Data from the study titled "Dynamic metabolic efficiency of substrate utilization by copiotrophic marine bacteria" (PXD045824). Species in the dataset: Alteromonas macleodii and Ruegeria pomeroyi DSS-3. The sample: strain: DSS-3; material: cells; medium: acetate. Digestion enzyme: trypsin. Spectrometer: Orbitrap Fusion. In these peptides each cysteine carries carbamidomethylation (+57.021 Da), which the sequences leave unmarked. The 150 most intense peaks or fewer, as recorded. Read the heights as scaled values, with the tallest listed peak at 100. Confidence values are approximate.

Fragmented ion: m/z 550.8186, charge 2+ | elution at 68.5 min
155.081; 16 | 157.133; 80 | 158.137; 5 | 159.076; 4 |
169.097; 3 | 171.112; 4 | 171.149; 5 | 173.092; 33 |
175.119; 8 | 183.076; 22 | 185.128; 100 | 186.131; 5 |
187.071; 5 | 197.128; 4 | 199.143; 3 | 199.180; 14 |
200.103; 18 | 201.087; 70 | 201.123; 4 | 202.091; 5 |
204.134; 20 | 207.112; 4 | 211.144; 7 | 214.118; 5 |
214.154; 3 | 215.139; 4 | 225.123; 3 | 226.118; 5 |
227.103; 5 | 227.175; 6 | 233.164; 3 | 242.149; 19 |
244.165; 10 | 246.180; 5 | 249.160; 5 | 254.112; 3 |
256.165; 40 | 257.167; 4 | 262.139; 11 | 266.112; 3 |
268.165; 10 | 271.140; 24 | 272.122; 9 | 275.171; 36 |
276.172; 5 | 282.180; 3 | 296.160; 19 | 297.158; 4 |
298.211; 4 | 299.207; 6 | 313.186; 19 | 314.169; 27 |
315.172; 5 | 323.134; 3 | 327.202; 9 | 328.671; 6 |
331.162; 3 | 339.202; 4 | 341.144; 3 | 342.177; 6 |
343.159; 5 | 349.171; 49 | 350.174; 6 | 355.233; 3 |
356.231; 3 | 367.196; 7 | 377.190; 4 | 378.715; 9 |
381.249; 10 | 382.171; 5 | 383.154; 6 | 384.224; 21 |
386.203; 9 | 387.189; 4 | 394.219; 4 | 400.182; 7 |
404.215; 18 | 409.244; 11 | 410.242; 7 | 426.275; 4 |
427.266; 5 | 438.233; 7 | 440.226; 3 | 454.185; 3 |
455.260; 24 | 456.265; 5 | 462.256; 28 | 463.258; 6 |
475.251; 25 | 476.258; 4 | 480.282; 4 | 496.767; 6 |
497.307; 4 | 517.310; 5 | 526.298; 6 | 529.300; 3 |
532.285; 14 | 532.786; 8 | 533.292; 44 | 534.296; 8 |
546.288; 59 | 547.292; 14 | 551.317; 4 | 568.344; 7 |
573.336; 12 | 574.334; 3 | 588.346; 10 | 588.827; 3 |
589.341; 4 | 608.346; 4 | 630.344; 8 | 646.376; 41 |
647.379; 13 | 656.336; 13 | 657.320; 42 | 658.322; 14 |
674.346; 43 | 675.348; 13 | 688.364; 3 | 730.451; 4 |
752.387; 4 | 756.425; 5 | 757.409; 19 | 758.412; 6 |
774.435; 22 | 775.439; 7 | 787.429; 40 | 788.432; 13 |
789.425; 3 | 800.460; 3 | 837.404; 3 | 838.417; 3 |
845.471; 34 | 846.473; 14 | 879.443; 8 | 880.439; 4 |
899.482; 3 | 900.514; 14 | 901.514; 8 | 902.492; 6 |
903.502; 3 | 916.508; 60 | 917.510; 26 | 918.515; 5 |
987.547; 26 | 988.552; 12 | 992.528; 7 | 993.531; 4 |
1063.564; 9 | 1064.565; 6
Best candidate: LAAAQLAISDK
Assignment confidence: 0.99
Formula: C48H85N13O16
Explained intensity: 45%
Bond coverage: 9 of 10
From protein: Pyruvate, phosphate dikinase (ppdK, Q5LTQ4)
Matched peaks: a2+ (157.133), a2+ M+1 (158.137), b2+ (185.128), b2+ M+1 (186.131), internal AAA (214.118), b3+ (256.165), b3+ M+1 (257.167), y2+ (262.139), internal AAQ (271.140), internal LAI (298.211), a4+ (299.207), internal AQL (313.186), b4+ (327.202), y3-H2O+ (331.162), internal AAAQ (342.177), y3+ (349.171), y3+ M+1 (350.174), y7-H2O++ (378.715), internal AAQL (384.224), internal AISD (387.189), a5+ (427.266), b5-NH3+ (438.233), b5+ (455.260), b5+ M+1 (456.265), y4+ (462.256), y4+ M+1 (463.258), y5+ (533.292), y5+ M+1 (534.296), b6+ (568.344), y6+ (646.376), y6+ M+1 (647.379), y7-H2O+ (756.425), y7-NH3+ (757.409), y7-NH3+ M+1 (758.412), y7+ (774.435), y7+ M+1 (775.439), y8+ (845.471), y8+ M+1 (846.473), y9-NH3+ (899.482), y9+ (916.508), y9+ M+1 (917.510), y9+ M+2 (918.515), y10+ (987.547), y10+ M+1 (988.552)
Further peaks fit a co-eluting peptide: EALLQAAEAGK, 2+, precursor 550.80. Ions: b2+ (201.087), y2+ (204.134), y3+ (275.171), b3+ (314.169), y4+ (404.215), y5+ (475.251), y6+ (546.288), y7+ (674.346), y8+ (787.429), y9+ (900.514)